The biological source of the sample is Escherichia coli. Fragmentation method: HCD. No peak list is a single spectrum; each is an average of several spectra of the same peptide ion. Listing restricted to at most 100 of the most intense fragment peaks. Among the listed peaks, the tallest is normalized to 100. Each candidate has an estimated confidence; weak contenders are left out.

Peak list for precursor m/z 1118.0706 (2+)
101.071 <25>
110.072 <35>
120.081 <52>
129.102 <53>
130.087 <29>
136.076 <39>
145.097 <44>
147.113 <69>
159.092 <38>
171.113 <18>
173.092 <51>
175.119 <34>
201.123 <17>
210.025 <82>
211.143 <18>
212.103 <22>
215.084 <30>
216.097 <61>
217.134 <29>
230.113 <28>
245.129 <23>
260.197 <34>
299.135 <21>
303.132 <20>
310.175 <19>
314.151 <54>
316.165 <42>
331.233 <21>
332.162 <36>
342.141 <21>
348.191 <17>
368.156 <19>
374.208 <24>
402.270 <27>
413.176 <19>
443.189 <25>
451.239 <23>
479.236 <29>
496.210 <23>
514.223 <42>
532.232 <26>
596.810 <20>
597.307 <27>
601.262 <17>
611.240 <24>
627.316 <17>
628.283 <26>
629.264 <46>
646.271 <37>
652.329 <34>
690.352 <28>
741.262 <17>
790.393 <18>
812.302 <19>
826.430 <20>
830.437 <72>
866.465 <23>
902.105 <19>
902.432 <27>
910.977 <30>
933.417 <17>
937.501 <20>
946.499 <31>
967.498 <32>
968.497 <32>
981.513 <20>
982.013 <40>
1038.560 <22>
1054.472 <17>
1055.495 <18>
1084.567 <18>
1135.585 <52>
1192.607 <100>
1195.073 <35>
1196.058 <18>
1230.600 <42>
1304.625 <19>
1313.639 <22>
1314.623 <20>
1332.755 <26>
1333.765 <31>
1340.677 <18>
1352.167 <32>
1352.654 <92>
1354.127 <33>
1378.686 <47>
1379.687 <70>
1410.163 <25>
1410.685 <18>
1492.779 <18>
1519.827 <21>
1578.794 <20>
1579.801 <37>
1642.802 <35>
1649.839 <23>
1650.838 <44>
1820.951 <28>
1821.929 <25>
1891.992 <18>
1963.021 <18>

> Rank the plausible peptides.
C(cam)IAAGIASLWGPAHGGANEAALK, probability 99%

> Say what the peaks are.
147.113 y1, 260.197 y2, 331.233 y3, 402.270 y4, 830.437 y9, 967.498 y10, 1135.585 y12, 1192.607 y13, 596.810 y13++, 1378.686 y14, 1578.794 y16, 1649.839 y17, 981.513 y21++, 129.102 y1-H2O, 130.087 y1-NH3, 110.072 H immonium, 159.092 W immonium, 597.307 y13++ iso1, 968.497 y10 iso1, 982.013 y21++ iso1, 1379.687 y14 iso1, 1579.801 y16 iso1, 1650.838 y17 iso1